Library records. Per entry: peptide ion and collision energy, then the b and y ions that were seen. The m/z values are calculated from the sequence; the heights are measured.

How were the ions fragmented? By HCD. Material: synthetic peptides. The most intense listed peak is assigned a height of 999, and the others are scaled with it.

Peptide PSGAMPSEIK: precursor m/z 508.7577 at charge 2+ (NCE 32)
147.11	240	y1
185.09	230	b2
242.11	90	b3
260.20	180	y2
313.15	210	b4
389.24	150	y3
444.19	150	b5
476.27	30	y4
541.24	20	b6
573.32	519	y5
704.36	150	y6
757.32	70	b8
775.40	50	y7
832.42	999	y8
870.40	20	b9
919.46	759	y9

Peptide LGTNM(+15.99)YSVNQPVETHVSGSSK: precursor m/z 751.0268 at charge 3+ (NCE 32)
147.11	210	y1
171.11	140	b2
234.14	80	y2
272.16	60	b3
351.18	60	y7^2
378.20	110	y4
386.20	70	b4
401.71	70	y8^2
465.23	370	y5
515.76	60	y10^2
533.24	90	b5
564.30	879	y6
628.32	80	y12^2
685.34	120	y13^2
696.30	70	b6
701.36	240	y7
734.87	70	y14^2
778.39	150	y15^2
783.33	90	b7
802.41	330	y8
859.92	90	y16^2
882.40	80	b8
931.45	440	y9
933.44	100	y17^2
996.45	70	b9
1030.52	170	y10
1124.50	60	b10
1127.57	999	y11
1369.67	70	y13

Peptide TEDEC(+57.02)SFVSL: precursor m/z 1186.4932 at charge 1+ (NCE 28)
219.13	56	y2
231.10	197	b2
318.20	70	y3
346.12	478	b3
465.27	42	y4
475.17	788	b4
635.20	563	b5
722.23	718	b6
869.30	999	b7
968.37	619	b8
1055.40	141	b9

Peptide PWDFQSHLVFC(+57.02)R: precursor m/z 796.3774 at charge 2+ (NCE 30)
175.12	170	y1
284.14	490	b2
335.15	160	y2
399.17	869	b3
416.22	30	y6^2
482.22	579	y3
546.23	140	b4
581.29	539	y4
597.30	250	y9^2
654.81	300	y10^2
674.29	80	b5
694.37	390	y5
747.85	559	y11^2
761.33	70	b6
831.43	480	y6
898.38	140	b7
918.46	999	y7
1011.47	170	b8
1046.52	529	y8
1110.54	150	b9
1193.59	559	y9
1257.61	30	b10
1308.62	789	y10
1494.69	150	y11

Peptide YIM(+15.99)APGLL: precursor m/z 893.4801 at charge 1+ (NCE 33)
245.19	120	y2
277.15	160	b2
302.21	30	y3
399.26	999	y4
424.19	779	b3
470.30	210	y5
495.23	130	b4
649.30	50	b6

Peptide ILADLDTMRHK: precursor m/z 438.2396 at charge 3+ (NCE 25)
147.11	30	y1
227.18	110	b2
284.17	10	y2
336.68	20	y5^2
394.20	20	y6^2
440.27	10	y3
450.74	140	y7^2
508.25	90	y8^2
543.77	999	y9^2
571.31	20	y4
600.31	519	y10^2
672.36	50	y5
787.39	60	y6
900.47	10	y7
1015.50	10	y8

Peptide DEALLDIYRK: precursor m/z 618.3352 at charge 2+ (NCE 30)
245.08	749	b2
316.11	999	b3
347.70	10	y5^2
404.24	80	y6^2
429.20	230	b4
460.78	190	y7^2
496.30	280	y8^2
542.28	40	b5
560.82	80	y9^2
579.36	450	y4
657.31	20	b6
694.39	519	y5
807.47	719	y6
920.56	280	y7
991.59	210	y8

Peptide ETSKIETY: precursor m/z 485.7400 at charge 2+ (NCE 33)
182.08	999	y1
231.10	60	b2
283.13	350	y2
421.22	30	y7^2
446.22	30	b4
559.31	110	b5
653.35	60	y5
688.35	50	b6
740.38	140	y6
789.40	20	b7
841.43	20	y7

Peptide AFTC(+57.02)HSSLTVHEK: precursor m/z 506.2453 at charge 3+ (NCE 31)
147.11	80	y1
207.11	10	y3^2
219.11	220	b2
276.16	150	y2
307.17	40	y5^2
320.16	20	b3
363.71	20	y6^2
413.21	320	y3
450.74	10	y8^2
503.23	20	b9^2
519.27	450	y9^2
599.29	270	y10^2
613.33	290	y5
649.81	999	y11^2
723.35	280	y12^2
726.41	90	y6
791.31	30	b7
813.45	160	y7
900.48	310	y8
904.40	10	b8
1037.54	170	y9
1197.57	10	y10

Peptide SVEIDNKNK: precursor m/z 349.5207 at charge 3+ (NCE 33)
147.11	999	y1
187.11	440	b2
252.15	180	y4^2
261.16	889	y2
309.66	90	y5^2
316.15	80	b3
366.21	100	y6^2
389.25	380	y3
430.73	30	y7^2
503.29	450	y4
618.32	989	y5
731.40	170	y6
860.45	30	y7

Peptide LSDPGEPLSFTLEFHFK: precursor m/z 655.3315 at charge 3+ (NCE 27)
147.11	20	y1
201.12	110	b2
294.18	40	y2
316.15	80	b3
410.72	30	y6^2
431.24	20	y3
461.25	20	y7^2
534.78	10	y8^2
578.31	80	y4
599.27	70	b6
683.36	290	y11^2
696.32	30	b7
707.35	70	y5
747.89	30	y12^2
776.40	90	y13^2
820.44	70	y6
824.92	999	y14^2
882.44	230	y15^2
921.48	90	y7
925.95	130	y16^2
1068.55	60	y8
1155.58	100	y9
1268.67	20	y10
1365.72	230	y11

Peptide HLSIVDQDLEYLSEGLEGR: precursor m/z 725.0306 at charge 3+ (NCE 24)
175.12	30	y1
232.14	180	y2
251.15	50	b2
361.18	170	y3
374.19	10	y7^2
430.73	40	y8^2
451.27	40	b4
454.73	130	b8^2
474.27	110	y4
511.27	160	b9^2
512.26	70	y9^2
531.29	500	y5
550.33	150	b5
575.79	220	b10^2
576.78	40	y10^2
657.32	210	b11^2
660.33	300	y6
665.36	60	b6
713.86	70	b12^2
747.36	999	y7
757.38	70	b13^2
793.42	80	b7
850.41	30	b15^2
860.45	350	y8
908.45	420	b8
1021.53	150	b9
1023.51	350	y9
1150.57	589	b10
1152.55	220	y10
1265.64	20	y11
1313.64	260	b11
1426.72	40	b12
1699.82	10	b15

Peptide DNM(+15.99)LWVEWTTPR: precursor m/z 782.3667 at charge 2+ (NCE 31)
175.12	50	y1
230.08	210	b2
272.17	250	y2
373.22	180	y3
377.11	919	b3
474.27	160	y4
490.20	180	b4
660.35	400	y5
676.28	110	b5
775.34	40	b6
789.39	669	y6
888.46	939	y7
1074.54	999	y8
1187.62	340	y9

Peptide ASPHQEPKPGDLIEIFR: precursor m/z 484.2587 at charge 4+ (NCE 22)
159.08	40	b2
175.12	60	y1
218.14	20	y3^2
282.66	20	y4^2
322.19	100	y2
339.20	40	y5^2
393.19	10	b4
435.27	210	y3
521.25	20	b5
560.30	10	y14^3
564.31	689	y4
572.77	190	b11^2
592.65	160	y15^3
621.66	10	y16^3
629.31	999	b12^2
650.29	50	b6
677.40	40	y5
685.86	180	b13^2
750.38	70	b14^2